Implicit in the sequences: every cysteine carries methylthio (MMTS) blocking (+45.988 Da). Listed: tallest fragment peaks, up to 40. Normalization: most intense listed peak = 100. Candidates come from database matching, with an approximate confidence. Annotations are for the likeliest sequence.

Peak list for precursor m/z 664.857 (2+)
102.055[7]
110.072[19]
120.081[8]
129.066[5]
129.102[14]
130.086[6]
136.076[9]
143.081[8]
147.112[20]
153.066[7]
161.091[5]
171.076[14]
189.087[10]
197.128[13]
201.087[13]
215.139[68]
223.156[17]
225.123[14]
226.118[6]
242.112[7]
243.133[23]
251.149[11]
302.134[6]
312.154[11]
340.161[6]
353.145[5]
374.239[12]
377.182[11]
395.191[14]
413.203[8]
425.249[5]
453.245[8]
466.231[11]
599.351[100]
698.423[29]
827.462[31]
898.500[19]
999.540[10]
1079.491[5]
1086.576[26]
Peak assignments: 147.112 y1; 374.239 y4; 599.351 y6; 698.423 y7; 827.462 y8; 898.500 y9; 999.540 y10; 1086.576 y11; 243.133 b2; 129.102 y1-H2O; 130.086 y1-NH3; 225.123 b2-H2O; 312.154 b3-H2O; 413.203 b4-H2O; 102.055 a1; 215.139 a2; 161.091 internal ST-CO; 171.076 internal ST-H2O; 189.087 internal ST; 197.128 internal VP; 201.087 internal AE; 226.118 internal PQ; 302.134 internal TAE; 340.161 internal PQGG; 453.245 internal PQGGI
Hits:
#1 ELSTAEVPQGGIK, probability 99%
Mods: none
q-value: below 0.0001
From protein: Titin-like (LOC103524724, A0A1S3DUS6)
Location: 206-218
Species: Diaphorina citri
Measured neutral mass: 1327.699 Da

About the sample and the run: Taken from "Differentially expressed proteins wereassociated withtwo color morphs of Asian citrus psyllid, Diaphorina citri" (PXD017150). Sample source (organism): Diaphorina citri. Digestion of the proteins employed trypsin. The mass spectrometer used for acquisition was Q Exactive.